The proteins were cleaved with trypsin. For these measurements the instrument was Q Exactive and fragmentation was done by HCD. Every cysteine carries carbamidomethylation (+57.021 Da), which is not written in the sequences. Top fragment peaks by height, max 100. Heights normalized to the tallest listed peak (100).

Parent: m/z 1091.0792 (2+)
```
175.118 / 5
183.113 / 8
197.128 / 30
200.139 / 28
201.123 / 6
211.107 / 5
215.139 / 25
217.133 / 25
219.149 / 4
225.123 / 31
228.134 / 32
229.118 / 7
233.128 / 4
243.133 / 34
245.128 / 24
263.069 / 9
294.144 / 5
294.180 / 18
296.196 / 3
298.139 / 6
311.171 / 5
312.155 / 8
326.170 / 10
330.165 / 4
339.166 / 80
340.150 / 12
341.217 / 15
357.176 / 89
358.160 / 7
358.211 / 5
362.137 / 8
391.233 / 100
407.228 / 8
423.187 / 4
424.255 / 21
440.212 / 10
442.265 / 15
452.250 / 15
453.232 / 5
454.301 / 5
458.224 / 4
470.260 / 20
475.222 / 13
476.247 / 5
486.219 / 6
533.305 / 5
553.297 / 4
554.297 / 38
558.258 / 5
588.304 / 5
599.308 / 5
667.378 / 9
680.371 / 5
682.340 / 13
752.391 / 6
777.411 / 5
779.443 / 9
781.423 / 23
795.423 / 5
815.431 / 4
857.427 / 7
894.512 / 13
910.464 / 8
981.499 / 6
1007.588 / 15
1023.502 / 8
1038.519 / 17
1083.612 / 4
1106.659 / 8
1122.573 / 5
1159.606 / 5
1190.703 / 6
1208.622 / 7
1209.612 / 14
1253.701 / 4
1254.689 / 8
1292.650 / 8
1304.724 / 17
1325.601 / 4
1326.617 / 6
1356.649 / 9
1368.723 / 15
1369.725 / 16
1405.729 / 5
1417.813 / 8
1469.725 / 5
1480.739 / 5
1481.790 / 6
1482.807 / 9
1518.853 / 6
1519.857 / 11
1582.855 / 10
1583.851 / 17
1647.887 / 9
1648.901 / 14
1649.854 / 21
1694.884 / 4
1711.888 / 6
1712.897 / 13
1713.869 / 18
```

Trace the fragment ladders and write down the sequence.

The 2+ precursor at m/z 1091.0792 corresponds to a neutral mass of 2180.144 Da.

In the y series, reading runs from the C-terminus and begins at water plus a proton (19.018):
y2 294.180: +275.162 = tentatively F + K, order unknown
y3 391.233: +97.053 = P
y4 554.297: +163.064 = Y
y5 667.378: +113.081 = L/I
y6 781.423: +114.045 = N
y7 894.512: +113.089 = L/I
y8 1007.588: +113.076 = L/I
y9 1106.659: +99.071 = V
y10 1253.701: +147.042 = M(+15.99)
y11 1368.723: +115.022 = D
y12 1481.790: +113.067 = L/I
y13 1582.855: +101.065 = T
y14 1711.888: +129.033 = E
End of the y ladder to MH+: 469.26 = unidentified residues

Here is the b series, read from the N-terminus and starting from a proton (1.007):
b2 243.133: +242.126 = tentatively E + L/I, or K + N, order unknown
b3 357.176: +114.043 = N
b4 470.260: +113.084 = L/I
b5 599.308: +129.048 = E

Result: [242.126]NLETLDM(+15.99)VLLNLYP[275.162], incomplete where a mass is shown. Leu and Ile weigh the same, so both are written L.

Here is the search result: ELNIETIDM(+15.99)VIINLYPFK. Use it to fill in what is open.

242.126 Da is EL, whose residues add up to 242.127.
275.162 Da is FK, whose residues add up to 275.163.
Peptide mass: 2180.144 Da (calculated).

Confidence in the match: firm
Peaks accounted for:
- 200.139: LN-CO internal
- 201.123: ID-CO internal
- 215.139: a2
- 217.133: PF-CO internal
- 225.123: b2-H2O
- 228.134: LN internal
- 229.118: ID internal
- 243.133: b2
- 245.128: PF internal
- 263.069: DM(+15.99) internal
- 294.180: y2
- 312.155: TID-H2O internal
- 330.165: TID internal
- 339.166: b3-H2O
- 340.150: b3-NH3
- 341.217: LNI internal
- 357.176: b3
- 362.137: DM(+15.99)V internal
- 391.233: y3
- 442.265: a4
- 452.250: b4-H2O
- 453.232: b4-NH3
- 454.301: IINL internal
- 458.224: NIET internal
- 470.260: b4
- 475.222: IDM(+15.99)V internal
- 554.297: y4
- 599.308: b5
- 667.378: y5
- 682.340: b6-H2O
- 781.423: y6
- 795.423: b7-H2O
- 894.512: y7
- 1007.588: y8
- 1106.659: y9
- 1253.701: y10
- 1304.724: y11-CH4SO
- 1368.723: y11
- 1369.725: y11 M+1
- 1417.813: y12-CH4SO
- 1481.790: y12
- 1518.853: y13-CH4SO
- 1519.857: y13-CH4SO M+1
- 1582.855: y13
- 1583.851: y13 M+1
- 1647.887: y14-CH4SO
- 1648.901: y14-CH4SO M+1
- 1694.884: y14-NH3
- 1711.888: y14
- 1712.897: y14 M+1